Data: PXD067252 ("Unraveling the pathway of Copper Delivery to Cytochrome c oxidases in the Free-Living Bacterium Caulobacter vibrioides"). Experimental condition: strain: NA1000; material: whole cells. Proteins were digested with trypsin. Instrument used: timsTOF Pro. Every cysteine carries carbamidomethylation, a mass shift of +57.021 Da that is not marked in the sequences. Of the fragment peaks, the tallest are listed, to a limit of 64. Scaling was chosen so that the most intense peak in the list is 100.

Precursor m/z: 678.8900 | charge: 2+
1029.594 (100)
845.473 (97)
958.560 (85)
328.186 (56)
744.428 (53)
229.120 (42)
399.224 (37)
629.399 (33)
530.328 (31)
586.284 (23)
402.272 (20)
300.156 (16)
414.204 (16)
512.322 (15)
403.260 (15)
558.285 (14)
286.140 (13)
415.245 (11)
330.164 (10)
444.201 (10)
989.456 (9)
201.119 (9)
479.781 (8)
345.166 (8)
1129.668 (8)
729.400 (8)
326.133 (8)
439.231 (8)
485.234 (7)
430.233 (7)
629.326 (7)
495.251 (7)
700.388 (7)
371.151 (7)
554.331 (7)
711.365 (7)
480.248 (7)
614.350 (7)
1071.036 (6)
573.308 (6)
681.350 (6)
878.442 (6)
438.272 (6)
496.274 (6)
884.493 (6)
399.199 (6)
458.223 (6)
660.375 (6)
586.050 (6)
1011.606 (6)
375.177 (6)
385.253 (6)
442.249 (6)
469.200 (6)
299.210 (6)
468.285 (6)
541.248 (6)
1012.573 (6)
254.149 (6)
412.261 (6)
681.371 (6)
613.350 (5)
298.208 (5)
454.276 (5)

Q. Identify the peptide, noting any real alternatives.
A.
  DLVALTDVQAALK [0.99]

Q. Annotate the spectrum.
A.
229.120 → b2
328.186 → b3
330.164 → internal-LTD
399.224 → b4
402.272 → y4
479.781 → y9(2+)
530.328 → y5
613.350 → b6
629.399 → y6
744.428 → y7
845.473 → y8
958.560 → y9
1012.573 → y10-NH3
1029.594 → y10

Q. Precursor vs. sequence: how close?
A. Calculated m/z 678.8903 implies an error of -0.4 ppm.

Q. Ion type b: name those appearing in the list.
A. b2, b3, b4 and b6.